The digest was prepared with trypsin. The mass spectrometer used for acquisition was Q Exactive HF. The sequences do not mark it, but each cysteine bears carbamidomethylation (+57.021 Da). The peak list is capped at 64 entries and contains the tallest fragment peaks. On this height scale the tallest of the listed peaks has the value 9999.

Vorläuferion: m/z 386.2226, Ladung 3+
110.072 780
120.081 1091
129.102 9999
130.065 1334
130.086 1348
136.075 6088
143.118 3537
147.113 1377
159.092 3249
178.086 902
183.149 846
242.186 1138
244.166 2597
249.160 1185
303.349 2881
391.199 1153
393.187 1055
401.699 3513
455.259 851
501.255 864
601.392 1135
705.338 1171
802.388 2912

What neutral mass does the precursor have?
Take the m/z, subtract 1.00728, multiply what remains by 3, and you get 1155.646 Da.

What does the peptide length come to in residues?
Length: 9 residues.

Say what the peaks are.
y1: 147.11
y2: 244.17
y3: 391.20
y5: 705.34
y6: 802.39
y6(2+): 401.70
b2: 242.19
y1-H2O: 129.10
y1-NH3: 130.09
y4-CH4SO: 455.26
y6-NH3(2+): 393.19
Imm-W: 159.09

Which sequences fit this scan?
IKLPWQM[+15.9949]PK - confident

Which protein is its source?
Fumarate reductase iron-sulfur subunit (NAMH_1052, B9L9Z3, Nautilia profundicola), residues 293 to 301.

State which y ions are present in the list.
y1, y2, y3, y5 and y6.

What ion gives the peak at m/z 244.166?
The ion observed at m/z 244.166 is y2. It represents the last 2 residues (PK), charge 1+.